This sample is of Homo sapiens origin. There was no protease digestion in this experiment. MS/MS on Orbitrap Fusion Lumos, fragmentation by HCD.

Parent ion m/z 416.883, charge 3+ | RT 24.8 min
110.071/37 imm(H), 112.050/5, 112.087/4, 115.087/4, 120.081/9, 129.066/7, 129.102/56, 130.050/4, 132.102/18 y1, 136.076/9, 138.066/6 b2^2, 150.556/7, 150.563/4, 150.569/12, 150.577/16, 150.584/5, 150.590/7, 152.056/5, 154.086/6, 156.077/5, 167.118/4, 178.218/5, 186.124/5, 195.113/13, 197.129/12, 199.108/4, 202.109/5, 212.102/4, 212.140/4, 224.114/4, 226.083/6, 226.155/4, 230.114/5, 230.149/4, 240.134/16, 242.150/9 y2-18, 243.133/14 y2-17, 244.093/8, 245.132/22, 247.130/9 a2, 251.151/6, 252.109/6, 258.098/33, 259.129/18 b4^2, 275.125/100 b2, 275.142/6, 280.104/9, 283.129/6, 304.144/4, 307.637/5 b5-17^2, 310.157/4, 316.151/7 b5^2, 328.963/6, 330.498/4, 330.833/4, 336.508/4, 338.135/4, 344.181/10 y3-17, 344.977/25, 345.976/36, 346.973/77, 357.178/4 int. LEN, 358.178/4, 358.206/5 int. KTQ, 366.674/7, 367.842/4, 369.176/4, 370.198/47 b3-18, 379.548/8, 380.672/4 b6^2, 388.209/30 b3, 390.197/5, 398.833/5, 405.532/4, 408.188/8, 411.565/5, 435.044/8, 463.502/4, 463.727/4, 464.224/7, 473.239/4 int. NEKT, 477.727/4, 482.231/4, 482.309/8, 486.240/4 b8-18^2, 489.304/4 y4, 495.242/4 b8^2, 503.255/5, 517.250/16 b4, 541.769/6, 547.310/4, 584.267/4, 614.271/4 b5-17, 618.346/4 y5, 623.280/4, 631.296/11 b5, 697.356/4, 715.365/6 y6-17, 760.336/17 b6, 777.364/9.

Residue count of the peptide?
10 residues in total.

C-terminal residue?
Leucine or isoleucine, symbol L/I.

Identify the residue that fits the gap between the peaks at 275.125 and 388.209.
It works out to 113.084, which fits leucine or isoleucine (L/I) (residue mass 113.084).

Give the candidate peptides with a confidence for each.
1. HHLENEKTQL (99%)

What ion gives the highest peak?
m/z 275.125 is identified as b2, representing the first 2 residues (HH), charge 1+.

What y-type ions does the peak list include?
y1, y4 and y5.

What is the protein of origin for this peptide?
Transcription factor MafB (MAFB, Q9Y5Q3), residues 264 to 273.